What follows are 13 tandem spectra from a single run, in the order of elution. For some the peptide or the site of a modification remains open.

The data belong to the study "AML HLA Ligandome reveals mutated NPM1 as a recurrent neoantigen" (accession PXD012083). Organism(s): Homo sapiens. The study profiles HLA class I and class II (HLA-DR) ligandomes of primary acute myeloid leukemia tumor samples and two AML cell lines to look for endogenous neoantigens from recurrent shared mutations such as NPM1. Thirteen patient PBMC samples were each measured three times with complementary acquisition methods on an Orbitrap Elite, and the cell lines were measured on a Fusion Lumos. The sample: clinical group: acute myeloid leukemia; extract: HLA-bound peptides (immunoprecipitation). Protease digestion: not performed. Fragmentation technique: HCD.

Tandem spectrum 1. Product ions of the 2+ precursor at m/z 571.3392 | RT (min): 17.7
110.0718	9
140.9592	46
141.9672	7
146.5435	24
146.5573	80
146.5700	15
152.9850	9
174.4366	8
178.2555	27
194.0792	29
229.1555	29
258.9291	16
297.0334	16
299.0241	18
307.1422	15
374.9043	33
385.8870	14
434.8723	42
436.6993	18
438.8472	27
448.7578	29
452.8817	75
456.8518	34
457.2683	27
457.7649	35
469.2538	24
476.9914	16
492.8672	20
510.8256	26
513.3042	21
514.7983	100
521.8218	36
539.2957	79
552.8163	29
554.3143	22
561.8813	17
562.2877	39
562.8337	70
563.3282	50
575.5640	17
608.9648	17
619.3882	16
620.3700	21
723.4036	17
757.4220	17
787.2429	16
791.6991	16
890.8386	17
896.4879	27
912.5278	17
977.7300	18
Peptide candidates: not identified

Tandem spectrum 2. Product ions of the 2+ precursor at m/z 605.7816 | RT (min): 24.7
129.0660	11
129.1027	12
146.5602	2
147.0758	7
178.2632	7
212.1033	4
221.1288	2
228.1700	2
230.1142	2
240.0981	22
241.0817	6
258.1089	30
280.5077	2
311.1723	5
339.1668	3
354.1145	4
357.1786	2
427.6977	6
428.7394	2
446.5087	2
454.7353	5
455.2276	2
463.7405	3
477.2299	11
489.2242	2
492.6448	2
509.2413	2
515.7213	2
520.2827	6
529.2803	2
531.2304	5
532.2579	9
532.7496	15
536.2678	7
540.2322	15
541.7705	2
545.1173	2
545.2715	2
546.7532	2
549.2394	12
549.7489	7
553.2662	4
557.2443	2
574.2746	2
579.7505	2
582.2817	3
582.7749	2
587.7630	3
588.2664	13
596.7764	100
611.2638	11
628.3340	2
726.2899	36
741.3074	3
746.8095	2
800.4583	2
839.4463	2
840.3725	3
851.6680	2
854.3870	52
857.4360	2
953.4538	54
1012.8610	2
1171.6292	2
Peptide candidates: not identified

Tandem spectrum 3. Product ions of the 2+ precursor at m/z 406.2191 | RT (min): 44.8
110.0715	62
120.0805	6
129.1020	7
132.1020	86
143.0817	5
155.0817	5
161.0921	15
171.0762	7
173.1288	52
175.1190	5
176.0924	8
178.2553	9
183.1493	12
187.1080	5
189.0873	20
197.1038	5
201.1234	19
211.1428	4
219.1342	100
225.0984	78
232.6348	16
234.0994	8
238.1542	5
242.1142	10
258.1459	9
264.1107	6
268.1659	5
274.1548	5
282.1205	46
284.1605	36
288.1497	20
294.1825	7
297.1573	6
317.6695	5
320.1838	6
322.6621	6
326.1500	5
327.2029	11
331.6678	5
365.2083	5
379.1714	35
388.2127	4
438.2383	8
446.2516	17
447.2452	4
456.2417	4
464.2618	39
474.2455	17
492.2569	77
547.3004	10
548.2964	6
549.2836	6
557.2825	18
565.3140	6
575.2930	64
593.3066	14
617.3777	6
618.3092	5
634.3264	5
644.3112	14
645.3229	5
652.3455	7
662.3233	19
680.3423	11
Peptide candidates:
#1 HSGPITSI - 90%
Chemical formula: C35H58N10O12
Explained intensity: 71%
Taxon: Homo sapiens
Explained peaks:
mz,ion
110.0715,H immonium
132.1020,y1
155.0817,internal GP
161.0921,internal TS-CO
171.0762,internal TS-H2O
183.1493,internal PI-CO
189.0873,internal TS
197.1038,a2
201.1234,y2-H2O
211.1428,internal PI
219.1342,y2
225.0984,b2
242.1142,internal SGP
264.1107,b3-H2O
268.1659,internal GPI
282.1205,b3
288.1497,b6-H2O(2+)
297.1573,b6(2+)
320.1838,y3
331.6678,b7-H2O(2+)
379.1714,b4
464.2618,a5
474.2455,b5-H2O
492.2569,b5
565.3140,a6
575.2930,b6-H2O
593.3066,b6
652.3455,a7
662.3233,b7-H2O
680.3423,b7

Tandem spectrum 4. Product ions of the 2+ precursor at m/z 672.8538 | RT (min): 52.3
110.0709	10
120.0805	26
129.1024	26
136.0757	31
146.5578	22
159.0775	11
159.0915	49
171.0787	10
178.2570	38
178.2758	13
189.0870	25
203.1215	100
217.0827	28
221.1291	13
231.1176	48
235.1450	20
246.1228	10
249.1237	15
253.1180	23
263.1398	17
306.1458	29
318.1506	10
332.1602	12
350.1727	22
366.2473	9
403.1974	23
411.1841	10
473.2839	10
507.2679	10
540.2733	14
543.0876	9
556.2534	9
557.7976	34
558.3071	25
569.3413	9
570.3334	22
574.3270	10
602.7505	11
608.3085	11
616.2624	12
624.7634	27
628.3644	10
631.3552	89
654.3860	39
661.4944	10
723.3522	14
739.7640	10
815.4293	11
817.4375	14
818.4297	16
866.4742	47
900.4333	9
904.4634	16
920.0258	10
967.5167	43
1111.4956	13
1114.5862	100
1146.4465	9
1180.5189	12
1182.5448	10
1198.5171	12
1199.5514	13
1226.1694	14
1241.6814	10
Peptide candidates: unassigned

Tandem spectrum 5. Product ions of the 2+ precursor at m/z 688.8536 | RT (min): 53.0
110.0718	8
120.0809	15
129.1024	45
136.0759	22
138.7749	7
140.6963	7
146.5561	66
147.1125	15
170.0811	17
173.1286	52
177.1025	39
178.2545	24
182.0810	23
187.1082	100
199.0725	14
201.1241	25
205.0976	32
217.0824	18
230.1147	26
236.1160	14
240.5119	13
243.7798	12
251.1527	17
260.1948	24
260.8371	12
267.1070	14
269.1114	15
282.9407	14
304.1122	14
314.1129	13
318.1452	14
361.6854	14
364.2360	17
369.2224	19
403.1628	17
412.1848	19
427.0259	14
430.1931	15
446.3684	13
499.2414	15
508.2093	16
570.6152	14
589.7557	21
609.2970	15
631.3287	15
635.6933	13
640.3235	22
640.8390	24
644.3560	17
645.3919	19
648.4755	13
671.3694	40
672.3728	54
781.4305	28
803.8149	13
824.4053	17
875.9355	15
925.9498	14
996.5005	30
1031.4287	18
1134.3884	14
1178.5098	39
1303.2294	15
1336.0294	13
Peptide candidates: no confident match

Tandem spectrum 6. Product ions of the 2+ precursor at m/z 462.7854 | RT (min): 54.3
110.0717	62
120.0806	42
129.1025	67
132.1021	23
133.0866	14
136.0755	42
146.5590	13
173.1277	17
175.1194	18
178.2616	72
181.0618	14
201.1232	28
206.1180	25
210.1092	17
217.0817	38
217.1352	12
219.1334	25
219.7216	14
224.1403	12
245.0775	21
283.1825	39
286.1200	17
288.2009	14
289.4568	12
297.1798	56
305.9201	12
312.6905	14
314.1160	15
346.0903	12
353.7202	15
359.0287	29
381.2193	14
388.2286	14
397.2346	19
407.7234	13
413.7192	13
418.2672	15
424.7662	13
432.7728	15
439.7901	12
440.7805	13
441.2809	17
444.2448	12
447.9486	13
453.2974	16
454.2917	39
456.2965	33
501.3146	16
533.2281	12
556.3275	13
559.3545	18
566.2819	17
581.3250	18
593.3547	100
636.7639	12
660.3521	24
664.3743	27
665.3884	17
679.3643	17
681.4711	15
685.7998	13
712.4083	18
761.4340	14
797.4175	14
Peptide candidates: unassigned

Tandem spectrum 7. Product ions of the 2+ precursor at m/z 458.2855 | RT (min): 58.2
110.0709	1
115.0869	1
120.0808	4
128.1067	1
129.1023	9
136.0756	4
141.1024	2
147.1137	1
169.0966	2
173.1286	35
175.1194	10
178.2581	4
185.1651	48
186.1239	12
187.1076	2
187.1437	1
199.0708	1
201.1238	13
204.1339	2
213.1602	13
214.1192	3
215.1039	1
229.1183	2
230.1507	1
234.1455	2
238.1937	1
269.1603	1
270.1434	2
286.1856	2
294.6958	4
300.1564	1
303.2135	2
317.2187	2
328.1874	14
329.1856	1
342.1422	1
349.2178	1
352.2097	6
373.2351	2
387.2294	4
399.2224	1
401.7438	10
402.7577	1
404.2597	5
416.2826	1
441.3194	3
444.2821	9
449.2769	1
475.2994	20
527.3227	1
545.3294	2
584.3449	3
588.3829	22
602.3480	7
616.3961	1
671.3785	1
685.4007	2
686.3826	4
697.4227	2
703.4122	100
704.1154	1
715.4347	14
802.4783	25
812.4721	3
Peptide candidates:
#1 IVDIATKR - 99%
Chemical formula: C40H74N12O12
Explained intensity: 67%
Taxon: Homo sapiens
Explained peaks:
mz,ion
175.1194,y1
185.1651,a2
187.1076,internal VD-CO
201.1238,internal DI-CO
213.1602,b2
215.1039,internal VD
229.1183,internal DI
230.1507,internal TK
286.1856,y2-NH3
294.6958,y5(2+)
300.1564,internal DIA
303.2135,y2
328.1874,b3
352.2097,y6(2+)
399.2224,internal VDIA
401.7438,y7(2+)
404.2597,y3
449.2769,parent-H2O(2+)
475.2994,y4
588.3829,y5
685.4007,y6-H2O
686.3826,y6-NH3
703.4122,y6
802.4783,y7

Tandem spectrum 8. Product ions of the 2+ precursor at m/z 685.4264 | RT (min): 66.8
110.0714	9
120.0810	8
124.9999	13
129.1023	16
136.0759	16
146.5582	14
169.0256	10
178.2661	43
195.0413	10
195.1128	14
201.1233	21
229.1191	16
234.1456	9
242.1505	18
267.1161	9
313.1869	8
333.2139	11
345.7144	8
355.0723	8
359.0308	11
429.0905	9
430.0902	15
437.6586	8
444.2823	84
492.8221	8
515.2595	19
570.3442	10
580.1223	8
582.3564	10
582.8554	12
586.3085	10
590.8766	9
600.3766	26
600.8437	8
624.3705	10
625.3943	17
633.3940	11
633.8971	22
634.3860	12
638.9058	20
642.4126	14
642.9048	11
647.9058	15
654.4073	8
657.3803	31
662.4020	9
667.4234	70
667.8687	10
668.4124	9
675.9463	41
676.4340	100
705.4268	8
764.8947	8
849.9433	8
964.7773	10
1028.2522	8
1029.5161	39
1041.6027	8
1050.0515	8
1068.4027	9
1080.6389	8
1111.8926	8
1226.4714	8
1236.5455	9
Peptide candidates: unassigned

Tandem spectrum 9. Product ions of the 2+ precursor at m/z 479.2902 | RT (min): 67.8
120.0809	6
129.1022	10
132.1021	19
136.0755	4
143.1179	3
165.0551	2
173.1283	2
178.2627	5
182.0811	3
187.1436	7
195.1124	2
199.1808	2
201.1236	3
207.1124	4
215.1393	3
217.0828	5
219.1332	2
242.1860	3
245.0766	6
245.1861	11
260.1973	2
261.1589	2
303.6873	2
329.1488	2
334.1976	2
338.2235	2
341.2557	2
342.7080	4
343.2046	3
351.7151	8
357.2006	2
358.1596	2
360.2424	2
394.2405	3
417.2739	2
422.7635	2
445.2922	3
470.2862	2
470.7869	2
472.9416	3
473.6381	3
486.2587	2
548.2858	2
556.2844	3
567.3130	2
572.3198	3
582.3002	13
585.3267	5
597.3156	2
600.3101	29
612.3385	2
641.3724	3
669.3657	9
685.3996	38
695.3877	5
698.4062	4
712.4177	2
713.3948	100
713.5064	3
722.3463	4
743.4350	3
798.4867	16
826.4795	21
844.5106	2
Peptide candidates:
#1 DEIKRAIL - 75%
Explained peaks:
mz,ion
132.1021,y1
217.0828,a2
242.1860,internal IK
245.0766,b2
245.1861,y2
357.2006,b6(2+)
358.1596,b3
470.2862,parent-H2O(2+)
486.2587,b4
685.3996,a6
695.3877,b6-H2O
713.3948,b6
713.5064,y6
798.4867,a7
826.4795,b7

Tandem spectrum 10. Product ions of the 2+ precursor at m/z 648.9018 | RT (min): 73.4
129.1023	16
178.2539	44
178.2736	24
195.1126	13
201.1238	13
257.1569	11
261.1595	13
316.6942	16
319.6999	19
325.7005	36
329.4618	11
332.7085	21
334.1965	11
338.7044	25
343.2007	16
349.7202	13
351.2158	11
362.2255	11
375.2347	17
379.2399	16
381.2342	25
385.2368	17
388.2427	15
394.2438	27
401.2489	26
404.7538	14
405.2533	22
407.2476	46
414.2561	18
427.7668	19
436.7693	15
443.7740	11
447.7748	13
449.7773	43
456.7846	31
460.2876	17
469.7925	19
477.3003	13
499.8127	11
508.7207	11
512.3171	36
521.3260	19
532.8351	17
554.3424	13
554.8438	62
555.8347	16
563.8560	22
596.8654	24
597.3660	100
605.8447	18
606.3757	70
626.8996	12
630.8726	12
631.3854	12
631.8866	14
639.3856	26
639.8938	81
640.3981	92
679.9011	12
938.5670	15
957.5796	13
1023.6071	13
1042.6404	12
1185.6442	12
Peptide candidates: not identified

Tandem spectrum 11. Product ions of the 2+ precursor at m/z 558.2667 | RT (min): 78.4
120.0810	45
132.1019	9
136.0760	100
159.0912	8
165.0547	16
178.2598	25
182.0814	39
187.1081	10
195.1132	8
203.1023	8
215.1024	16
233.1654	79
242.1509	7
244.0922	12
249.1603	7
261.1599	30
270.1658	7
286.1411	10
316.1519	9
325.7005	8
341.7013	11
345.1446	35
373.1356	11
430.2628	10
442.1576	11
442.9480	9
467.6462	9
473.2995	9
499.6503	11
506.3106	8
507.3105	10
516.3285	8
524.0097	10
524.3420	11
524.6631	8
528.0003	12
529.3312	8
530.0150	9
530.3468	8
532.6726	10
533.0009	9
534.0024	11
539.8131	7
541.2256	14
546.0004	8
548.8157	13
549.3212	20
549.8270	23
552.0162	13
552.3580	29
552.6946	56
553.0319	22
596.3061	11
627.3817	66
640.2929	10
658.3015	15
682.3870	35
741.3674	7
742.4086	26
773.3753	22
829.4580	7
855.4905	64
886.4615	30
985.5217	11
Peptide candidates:
#1 NEESVVIYY - 90%
Chemical formula: C51H74N10O18
Explained intensity: 21%
Taxon: Homo sapiens
Explained peaks:
mz,ion
136.0760,Y immonium
182.0814,y1
244.0922,b2
316.1519,internal ESV
345.1446,y2
373.1356,b3
442.1576,b4-H2O
541.2256,b5-H2O
640.2929,b6-H2O
658.3015,b6

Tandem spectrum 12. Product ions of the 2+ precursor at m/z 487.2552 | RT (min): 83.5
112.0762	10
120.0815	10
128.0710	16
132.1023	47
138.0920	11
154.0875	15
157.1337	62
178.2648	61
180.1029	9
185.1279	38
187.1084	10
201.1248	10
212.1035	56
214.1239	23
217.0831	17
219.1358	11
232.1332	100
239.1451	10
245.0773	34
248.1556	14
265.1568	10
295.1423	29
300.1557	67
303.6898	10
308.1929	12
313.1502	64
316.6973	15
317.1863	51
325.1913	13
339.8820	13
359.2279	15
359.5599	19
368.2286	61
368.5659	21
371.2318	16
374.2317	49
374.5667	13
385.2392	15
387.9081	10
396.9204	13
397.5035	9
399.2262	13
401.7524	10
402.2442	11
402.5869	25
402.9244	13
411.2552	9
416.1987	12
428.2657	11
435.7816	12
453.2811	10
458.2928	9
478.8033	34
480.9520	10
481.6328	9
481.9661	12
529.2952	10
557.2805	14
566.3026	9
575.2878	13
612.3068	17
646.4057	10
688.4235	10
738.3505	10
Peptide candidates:
#1 ALDVPNTML - 50%
Explained peaks:
mz,ion
132.1023,y1
157.1337,a2
185.1279,b2
300.1557,b3
371.2318,a4
399.2262,b4
557.2805,y5-H2O
575.2878,y5

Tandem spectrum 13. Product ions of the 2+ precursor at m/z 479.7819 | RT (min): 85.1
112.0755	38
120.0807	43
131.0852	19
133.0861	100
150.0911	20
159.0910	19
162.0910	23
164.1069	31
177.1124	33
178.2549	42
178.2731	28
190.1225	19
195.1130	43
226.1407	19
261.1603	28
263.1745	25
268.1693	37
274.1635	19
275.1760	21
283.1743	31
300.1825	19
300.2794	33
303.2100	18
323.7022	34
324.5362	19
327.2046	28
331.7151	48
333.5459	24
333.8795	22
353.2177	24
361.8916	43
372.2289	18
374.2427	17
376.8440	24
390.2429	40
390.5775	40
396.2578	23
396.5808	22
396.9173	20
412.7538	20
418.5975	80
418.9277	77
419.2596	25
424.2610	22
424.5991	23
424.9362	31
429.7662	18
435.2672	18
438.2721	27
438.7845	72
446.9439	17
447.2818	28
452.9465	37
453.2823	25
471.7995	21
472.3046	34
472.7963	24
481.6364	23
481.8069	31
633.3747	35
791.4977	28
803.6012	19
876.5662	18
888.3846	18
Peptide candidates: no reliable match